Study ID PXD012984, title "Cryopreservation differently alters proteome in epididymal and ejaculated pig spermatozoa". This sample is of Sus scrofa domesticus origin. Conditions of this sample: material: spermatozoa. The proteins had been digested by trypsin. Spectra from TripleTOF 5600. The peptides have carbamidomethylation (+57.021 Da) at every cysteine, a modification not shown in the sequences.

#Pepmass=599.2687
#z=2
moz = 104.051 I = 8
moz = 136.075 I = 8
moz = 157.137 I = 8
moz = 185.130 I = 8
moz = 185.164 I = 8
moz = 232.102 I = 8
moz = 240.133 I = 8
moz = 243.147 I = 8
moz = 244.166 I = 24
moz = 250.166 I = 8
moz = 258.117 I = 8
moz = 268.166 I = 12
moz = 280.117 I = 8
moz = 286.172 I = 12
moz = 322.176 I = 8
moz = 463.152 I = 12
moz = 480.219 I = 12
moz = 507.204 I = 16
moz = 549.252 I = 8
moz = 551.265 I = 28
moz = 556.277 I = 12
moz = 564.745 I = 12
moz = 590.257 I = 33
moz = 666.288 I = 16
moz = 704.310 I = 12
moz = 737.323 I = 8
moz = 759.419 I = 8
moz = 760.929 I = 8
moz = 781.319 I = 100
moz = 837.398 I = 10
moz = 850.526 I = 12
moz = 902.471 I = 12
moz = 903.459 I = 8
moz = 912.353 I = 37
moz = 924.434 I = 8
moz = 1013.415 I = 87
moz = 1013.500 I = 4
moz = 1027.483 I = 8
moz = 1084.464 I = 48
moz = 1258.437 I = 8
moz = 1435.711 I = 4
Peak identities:
mz,ion
244.166,y2
551.265,y4
666.288,y5
781.319,y6
912.353,y7
1013.415,y8
507.204,y8++
1084.464,y9
185.130,b2
286.172,b3
268.166,b3-H2O
590.257,parent-H2O++
463.152,internal TMDD
104.051,immonium M
Candidates: {"LATMDDFCPK": "99%"}
Mods: only the fixed ones; Monoisotopic mass: 1196.5206 Da; Mass error: +1.9 ppm; Cleavages seen: 7 of 9; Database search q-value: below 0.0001; Neutral mass: 1196.523 Da